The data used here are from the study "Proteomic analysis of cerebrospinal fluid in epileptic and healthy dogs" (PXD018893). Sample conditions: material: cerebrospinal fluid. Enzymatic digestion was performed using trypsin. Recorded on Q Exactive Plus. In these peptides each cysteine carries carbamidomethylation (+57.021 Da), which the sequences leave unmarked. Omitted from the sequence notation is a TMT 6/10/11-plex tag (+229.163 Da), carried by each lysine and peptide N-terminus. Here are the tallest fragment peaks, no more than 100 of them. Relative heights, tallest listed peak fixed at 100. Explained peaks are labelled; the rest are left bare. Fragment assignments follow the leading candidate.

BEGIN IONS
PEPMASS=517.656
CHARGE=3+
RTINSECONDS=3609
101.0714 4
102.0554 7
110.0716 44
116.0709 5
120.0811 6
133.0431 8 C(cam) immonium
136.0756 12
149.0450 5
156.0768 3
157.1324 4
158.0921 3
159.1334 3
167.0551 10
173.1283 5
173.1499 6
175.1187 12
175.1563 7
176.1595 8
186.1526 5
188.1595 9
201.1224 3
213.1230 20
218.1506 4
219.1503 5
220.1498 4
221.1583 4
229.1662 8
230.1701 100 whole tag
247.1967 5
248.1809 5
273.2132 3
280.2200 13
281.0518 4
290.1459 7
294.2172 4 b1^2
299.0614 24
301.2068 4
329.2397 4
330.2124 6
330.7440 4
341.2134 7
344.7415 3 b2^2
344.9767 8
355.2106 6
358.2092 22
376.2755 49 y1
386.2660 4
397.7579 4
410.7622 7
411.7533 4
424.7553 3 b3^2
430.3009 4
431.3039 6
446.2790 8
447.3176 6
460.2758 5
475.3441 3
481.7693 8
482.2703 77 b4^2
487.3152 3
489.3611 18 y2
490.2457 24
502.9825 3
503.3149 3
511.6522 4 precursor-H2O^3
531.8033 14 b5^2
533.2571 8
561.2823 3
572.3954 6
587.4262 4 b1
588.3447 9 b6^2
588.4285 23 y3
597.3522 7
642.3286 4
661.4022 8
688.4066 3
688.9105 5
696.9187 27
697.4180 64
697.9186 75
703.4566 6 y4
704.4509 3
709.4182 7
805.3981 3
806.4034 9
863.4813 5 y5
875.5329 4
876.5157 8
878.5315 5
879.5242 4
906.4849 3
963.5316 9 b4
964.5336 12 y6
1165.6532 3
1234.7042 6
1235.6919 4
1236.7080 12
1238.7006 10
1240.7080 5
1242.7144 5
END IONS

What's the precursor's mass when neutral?
Taking the proton mass 1.00728 off the m/z and then multiplying by 3 gives 1549.946 Da.

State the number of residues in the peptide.
7 residues in total.

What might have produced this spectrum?
1) KTCDVLK (confident)

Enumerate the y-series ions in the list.
y1, y2, y3, y4, y5 and y6.

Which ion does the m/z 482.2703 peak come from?
It is b4^2 at m/z 482.2703: the first 4 residues (KTCD), charge 2+.

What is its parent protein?
WAP, Kazal, immunoglobulin, Kunitz and NTR domain-containing protein 2 (WFIKKN2, A0A8C0NKQ9), residues 563 to 569.